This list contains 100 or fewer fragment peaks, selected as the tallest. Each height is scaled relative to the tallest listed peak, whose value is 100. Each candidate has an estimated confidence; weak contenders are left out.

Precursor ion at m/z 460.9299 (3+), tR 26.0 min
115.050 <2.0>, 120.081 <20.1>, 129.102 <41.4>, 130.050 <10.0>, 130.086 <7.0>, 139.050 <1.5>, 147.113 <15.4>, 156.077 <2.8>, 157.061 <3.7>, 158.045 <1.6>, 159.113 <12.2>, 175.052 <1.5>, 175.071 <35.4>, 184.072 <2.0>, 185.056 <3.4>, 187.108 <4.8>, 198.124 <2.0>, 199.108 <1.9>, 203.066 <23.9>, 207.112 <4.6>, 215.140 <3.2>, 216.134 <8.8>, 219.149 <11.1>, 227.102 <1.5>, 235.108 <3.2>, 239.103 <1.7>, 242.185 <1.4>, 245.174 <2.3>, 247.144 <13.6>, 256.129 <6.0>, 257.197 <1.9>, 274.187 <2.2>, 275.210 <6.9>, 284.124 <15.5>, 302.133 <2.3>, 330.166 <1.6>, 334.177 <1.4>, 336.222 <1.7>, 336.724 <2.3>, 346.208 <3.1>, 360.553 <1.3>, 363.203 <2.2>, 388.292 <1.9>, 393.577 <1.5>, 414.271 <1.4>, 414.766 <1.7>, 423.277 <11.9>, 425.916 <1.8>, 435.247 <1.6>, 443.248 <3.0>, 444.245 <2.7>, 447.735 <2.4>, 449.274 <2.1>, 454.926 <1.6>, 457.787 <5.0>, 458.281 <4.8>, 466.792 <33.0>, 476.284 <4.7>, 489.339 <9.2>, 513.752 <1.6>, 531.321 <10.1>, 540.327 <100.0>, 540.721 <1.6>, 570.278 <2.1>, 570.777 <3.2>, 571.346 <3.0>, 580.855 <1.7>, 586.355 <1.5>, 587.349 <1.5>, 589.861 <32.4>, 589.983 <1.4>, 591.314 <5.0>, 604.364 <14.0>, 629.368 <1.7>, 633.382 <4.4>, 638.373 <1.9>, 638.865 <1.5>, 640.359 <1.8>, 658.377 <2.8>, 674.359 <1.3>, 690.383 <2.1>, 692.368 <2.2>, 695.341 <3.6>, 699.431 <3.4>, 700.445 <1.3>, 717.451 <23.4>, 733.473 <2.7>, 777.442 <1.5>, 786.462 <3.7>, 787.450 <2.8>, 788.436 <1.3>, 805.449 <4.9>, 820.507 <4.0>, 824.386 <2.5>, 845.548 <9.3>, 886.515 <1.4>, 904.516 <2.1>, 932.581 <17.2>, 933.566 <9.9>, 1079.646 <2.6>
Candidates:
  DSVFSKLDTLKK (confident, 99%)
Mods: none; Molecular formula: C62H105N15O20; Calculated mass: 1379.7660 Da; Precursor error: +1.3 ppm; Intensity explained: 80%; Cleavages seen: 11 of 11; From protein: Peptidase M16 domain protein (Amuc_0576, B2UPD6); Protein positions: 991-1002; Residues the ladder does not order: none
Peaks accounted for:
m/z 540.327: y9^2+
m/z 129.102: y1-18
m/z 175.071: a2
m/z 466.792: y8^2+
m/z 589.861: y10^2+
m/z 203.066: b2
m/z 717.451: y6
m/z 120.081: immonium F
m/z 932.581: y8
m/z 284.124: b3-18
m/z 147.113: y1
m/z 604.364: y5
m/z 247.144: int(VF)
m/z 159.113: int(SV-28)
m/z 423.277: y7^2+
m/z 219.149: int(VF-28)
m/z 531.321: y9-18^2+
m/z 845.548: y7
m/z 489.339: y4
m/z 216.134: int(SK)
m/z 130.086: y1-17
m/z 275.210: y2
m/z 457.787: y8-18^2+
m/z 187.108: int(SV)
m/z 458.281: y8-17^2+
m/z 476.284: int(FSKL)
m/z 207.112: int(FS-28)
m/z 633.382: y11^2+
m/z 185.056: b2-18
m/z 215.140: int(TL)
m/z 235.108: int(FS)
m/z 443.248: int(LDTL)
m/z 444.245: int(SKLD)
m/z 1079.646: y9
m/z 302.133: b3
m/z 245.174: y4^2+
m/z 363.203: int(FSK)
m/z 198.124: int(SK-18)
m/z 257.197: y2-18
m/z 388.292: y3
m/z 414.766: y7-17^2+
m/z 580.855: y10-18^2+
m/z 330.166: int(LDT)
m/z 454.926: precursor-18^3+
m/z 393.577: y10^3+
m/z 586.355: y5-18
m/z 414.271: y7-18^2+
m/z 334.177: int(SVF)
m/z 242.185: int(KL)
m/z 360.553: y9^3+

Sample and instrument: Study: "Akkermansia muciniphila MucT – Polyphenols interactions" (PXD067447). The specimen is from Akkermansia muciniphila ATCC BAA-835. Conditions of this sample: strain: MucT (ATCC BAA-835); material: cells; medium: basal medium; treatment: vehicle control; time: 12 h. Proteolysis was carried out with trypsin. Note that the data were acquired on Orbitrap Exploris 480 with HCD fragmentation.